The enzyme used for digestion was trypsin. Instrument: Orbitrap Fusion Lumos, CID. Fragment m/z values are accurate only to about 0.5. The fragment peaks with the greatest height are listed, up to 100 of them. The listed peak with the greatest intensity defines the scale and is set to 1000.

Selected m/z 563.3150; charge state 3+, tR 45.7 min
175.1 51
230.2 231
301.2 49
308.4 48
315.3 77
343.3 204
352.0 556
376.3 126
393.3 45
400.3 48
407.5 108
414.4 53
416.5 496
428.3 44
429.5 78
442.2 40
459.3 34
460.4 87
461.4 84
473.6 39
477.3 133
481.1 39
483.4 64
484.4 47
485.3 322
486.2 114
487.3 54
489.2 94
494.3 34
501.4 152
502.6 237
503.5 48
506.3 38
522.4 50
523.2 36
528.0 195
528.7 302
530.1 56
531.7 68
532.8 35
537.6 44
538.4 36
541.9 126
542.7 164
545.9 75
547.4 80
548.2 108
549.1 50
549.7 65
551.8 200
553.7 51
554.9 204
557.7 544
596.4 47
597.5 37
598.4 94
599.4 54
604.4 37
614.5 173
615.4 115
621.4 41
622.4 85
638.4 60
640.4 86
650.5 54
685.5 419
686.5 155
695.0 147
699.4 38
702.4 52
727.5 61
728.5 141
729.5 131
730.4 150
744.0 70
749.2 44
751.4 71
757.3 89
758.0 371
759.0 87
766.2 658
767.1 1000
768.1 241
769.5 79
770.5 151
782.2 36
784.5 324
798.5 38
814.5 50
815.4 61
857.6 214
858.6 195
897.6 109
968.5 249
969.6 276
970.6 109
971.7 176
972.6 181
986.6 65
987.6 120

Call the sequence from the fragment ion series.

Charge 3+ and m/z 563.3150 put the neutral mass of the precursor at 1686.923 Da.

y-ion series, C-terminus onward, starting at 19.018 (water plus a proton):
y1 175.1: +156.1 = R
y? 502.6: +327.5 = residues not identified by this step
y? 702.4: +199.8 = possibly A + E, or L/I + S, or T + V (order not shown)
MH+ - last y ion: 985.5 = residues not identified by this step

b series, N-terminal residue first, counted from a proton (1.007):
b1 301.2: +300.2 = A with the terminal +229.16
b2 414.4: +113.2 = L/I
b3 501.4: +87.0 = S
b4 614.5: +113.1 = L/I
b5 728.5: +114.0 = N
b6 857.6: +129.1 = E
b7 986.6: +129.0 = E

So far the sequence reads [+229.1629]-ALSLNEE[gap 199.8][gap 327.5]R, with masses in place of the unread parts. L = Leu or Ile.

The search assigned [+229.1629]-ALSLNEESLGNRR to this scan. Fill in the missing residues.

Gap 199.8 -> SL (200.116)
Gap 327.5 -> GNR (327.166)
Peptide mass: 1686.922 Da (calculated).

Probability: 99%
Assigned peaks: {"175.1": "y1", "502.6": "y4", "702.4": "y6", "352.0": "y6++", "416.5": "y7++", "301.2": "b1", "414.4": "b2", "501.4": "b3", "614.5": "b4", "728.5": "b5", "857.6": "b6", "986.6": "b7", "622.4": "b10++", "598.4": "y5-NH3", "483.4": "b3-H2O", "596.4": "b4-H2O", "968.5": "b7-H2O", "685.5": "y12-H2O++ or y6-NH3", "557.7": "parent-H2O+++", "503.5": "y4 iso1"}